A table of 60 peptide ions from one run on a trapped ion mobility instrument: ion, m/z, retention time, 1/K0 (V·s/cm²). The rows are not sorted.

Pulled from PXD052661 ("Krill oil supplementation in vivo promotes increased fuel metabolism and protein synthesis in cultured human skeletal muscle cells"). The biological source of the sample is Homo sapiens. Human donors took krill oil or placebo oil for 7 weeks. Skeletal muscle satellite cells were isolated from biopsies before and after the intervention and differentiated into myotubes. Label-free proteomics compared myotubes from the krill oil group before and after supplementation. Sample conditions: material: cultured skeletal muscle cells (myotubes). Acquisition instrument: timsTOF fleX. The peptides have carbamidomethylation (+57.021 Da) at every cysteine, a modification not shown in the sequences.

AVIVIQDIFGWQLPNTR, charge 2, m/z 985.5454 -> 1/K0 1.065, RT 57.5 min
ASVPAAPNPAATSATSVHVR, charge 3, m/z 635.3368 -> 1/K0 0.869, RT 19.9 min
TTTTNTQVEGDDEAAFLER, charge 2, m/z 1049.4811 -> 1/K0 1.062, RT 25.4 min
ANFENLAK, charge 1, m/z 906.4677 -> 1/K0 1.261, RT 15.1 min
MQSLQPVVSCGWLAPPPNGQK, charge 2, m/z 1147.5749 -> 1/K0 1.129, RT 38.2 min
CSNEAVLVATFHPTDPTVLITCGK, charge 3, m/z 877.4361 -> 1/K0 0.908, RT 42.6 min
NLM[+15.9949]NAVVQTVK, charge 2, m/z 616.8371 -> 1/K0 0.858, RT 20.5 min
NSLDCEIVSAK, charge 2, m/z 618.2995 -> 1/K0 0.855, RT 18.8 min
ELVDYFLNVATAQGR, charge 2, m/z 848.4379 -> 1/K0 0.983, RT 49.0 min
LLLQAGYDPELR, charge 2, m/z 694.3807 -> 1/K0 0.937, RT 32.1 min
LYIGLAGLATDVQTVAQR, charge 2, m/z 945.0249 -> 1/K0 1.058, RT 48.8 min
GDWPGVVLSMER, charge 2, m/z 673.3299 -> 1/K0 0.886, RT 38.2 min
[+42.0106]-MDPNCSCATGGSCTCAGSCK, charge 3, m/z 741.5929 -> 1/K0 0.894, RT 16.4 min
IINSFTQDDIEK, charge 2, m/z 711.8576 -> 1/K0 0.899, RT 22.9 min
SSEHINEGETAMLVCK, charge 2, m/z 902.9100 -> 1/K0 0.992, RT 18.3 min
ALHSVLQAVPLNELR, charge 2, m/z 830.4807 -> 1/K0 0.988, RT 34.3 min
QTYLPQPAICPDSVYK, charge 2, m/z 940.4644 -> 1/K0 1.012, RT 32.4 min
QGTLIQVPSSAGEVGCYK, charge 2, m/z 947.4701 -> 1/K0 1.027, RT 29.9 min
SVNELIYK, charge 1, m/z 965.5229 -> 1/K0 1.267, RT 19.0 min
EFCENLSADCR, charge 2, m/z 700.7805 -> 1/K0 0.883, RT 17.2 min
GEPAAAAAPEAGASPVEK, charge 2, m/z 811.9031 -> 1/K0 0.925, RT 15.2 min
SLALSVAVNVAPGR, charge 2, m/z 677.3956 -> 1/K0 0.961, RT 32.8 min
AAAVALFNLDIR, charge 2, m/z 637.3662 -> 1/K0 0.864, RT 43.8 min
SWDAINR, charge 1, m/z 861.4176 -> 1/K0 1.204, RT 15.3 min
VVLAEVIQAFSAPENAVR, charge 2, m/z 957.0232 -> 1/K0 1.011, RT 54.1 min
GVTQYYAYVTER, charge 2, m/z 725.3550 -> 1/K0 0.920, RT 26.8 min
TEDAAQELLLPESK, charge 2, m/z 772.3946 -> 1/K0 0.933, RT 29.9 min
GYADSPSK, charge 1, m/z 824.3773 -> 1/K0 1.198, RT 2.5 min
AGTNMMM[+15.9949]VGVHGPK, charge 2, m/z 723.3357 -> 1/K0 0.947, RT 16.0 min
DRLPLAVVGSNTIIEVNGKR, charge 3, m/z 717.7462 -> 1/K0 0.903, RT 33.1 min
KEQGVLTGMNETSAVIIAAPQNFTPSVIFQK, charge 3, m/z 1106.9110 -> 1/K0 0.997, RT 51.6 min
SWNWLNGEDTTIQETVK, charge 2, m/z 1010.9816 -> 1/K0 1.059, RT 39.3 min
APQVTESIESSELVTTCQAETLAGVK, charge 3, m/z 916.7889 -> 1/K0 1.017, RT 39.3 min
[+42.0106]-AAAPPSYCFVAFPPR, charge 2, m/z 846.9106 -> 1/K0 0.996, RT 47.9 min
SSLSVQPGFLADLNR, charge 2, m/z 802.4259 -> 1/K0 0.950, RT 39.0 min
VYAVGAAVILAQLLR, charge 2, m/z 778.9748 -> 1/K0 0.946, RT 59.7 min
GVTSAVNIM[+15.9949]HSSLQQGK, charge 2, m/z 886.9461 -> 1/K0 1.004, RT 46.9 min
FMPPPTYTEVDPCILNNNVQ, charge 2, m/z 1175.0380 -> 1/K0 1.143, RT 45.5 min
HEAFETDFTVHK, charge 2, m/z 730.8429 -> 1/K0 0.906, RT 17.2 min
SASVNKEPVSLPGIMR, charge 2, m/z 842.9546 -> 1/K0 0.985, RT 26.8 min
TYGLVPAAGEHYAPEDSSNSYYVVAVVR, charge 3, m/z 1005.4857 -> 1/K0 0.950, RT 37.2 min
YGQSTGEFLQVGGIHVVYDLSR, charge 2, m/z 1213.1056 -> 1/K0 1.205, RT 42.1 min
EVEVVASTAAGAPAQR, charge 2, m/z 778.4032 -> 1/K0 1.026, RT 17.6 min
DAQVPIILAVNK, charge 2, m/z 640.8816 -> 1/K0 0.900, RT 36.6 min
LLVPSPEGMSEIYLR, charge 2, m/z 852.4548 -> 1/K0 0.978, RT 44.9 min
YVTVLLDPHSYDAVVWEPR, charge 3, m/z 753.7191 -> 1/K0 0.916, RT 46.2 min
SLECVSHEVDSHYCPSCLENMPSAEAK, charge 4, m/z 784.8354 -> 1/K0 0.906, RT 26.8 min
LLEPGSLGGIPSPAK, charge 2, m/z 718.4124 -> 1/K0 0.933, RT 32.1 min
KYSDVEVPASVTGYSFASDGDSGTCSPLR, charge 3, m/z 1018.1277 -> 1/K0 0.946, RT 33.6 min
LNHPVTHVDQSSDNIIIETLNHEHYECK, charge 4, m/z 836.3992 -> 1/K0 0.937, RT 27.6 min
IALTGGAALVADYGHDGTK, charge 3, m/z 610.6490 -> 1/K0 0.859, RT 28.8 min
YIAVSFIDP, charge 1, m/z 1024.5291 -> 1/K0 1.269, RT 45.8 min
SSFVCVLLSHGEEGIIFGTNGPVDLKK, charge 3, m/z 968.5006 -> 1/K0 1.067, RT 49.1 min
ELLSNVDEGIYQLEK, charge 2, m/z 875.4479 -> 1/K0 0.998, RT 39.0 min
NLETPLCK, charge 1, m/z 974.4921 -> 1/K0 1.275, RT 16.9 min
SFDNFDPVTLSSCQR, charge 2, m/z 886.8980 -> 1/K0 0.982, RT 33.6 min
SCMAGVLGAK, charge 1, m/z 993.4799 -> 1/K0 1.273, RT 17.4 min
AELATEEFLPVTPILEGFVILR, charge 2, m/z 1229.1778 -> 1/K0 1.214, RT 65.1 min
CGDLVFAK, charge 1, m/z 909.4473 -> 1/K0 1.262, RT 19.3 min
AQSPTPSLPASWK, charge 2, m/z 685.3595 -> 1/K0 0.882, RT 25.9 min